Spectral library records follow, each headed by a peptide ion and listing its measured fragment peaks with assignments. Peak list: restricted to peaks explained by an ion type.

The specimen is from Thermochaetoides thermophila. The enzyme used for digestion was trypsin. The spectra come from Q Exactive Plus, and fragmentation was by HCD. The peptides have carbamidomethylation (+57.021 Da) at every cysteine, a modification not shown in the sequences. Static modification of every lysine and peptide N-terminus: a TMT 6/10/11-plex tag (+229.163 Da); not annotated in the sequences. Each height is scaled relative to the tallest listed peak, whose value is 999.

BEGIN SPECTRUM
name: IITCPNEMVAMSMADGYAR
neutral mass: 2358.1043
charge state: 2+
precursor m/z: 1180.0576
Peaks
(136.075, 37) immonium Y
(175.118, 158) y1
(212.102, 40) int(PN)
(229.129, 64) y2-NH3
(230.169, 693) intact tag
(246.155, 31) y2
(315.258, 393) a1
(341.145, 59) int(PNE)
(343.253, 747) b1
(428.341, 79) a2
(456.337, 498) b2
(466.239, 999) y4
(472.185, 42) int(PNEM)
(539.371, 64) b3-H2O
(557.384, 328) b3
(581.265, 35) y5
(642.292, 27) int(PNEMVA)
(652.301, 37) y6
(689.420, 231) a4
(699.404, 72) b4-H2O
(717.414, 346) b4
(783.343, 36) y7
(870.373, 117) y8
(928.511, 76) b6
(1001.416, 72) y9
(1057.551, 148) b7
(1072.451, 155) y10
(1171.048, 61) precursor-H2O^2
(1188.595, 102) b8
(1287.662, 83) b9
(1302.560, 120) y12
(1358.696, 60) b10
(1431.605, 40) y13
(1545.651, 31) y14
(1642.697, 255) y15
(1802.734, 27) y16
(1903.760, 39) y17
END SPECTRUM
Match confidence: 0.99

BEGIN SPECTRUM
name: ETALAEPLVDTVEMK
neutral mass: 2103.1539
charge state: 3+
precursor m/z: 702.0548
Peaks
(230.169, 215) intact tag
(298.139, 63) int(AEP)
(310.211, 89) int(PLV)
(376.274, 458) y1
(425.237, 102) int(PLVD)
(507.315, 282) y2
(531.297, 83) b3
(618.348, 61) y3-H2O
(636.357, 482) y3
(644.380, 211) b4
(715.417, 290) b5
(735.426, 138) y4
(816.464, 58) a6
(836.471, 87) y5
(844.459, 999) b6
(951.499, 237) y6
(1050.568, 80) y7
(1054.596, 212) b8
END SPECTRUM
Match confidence: 0.99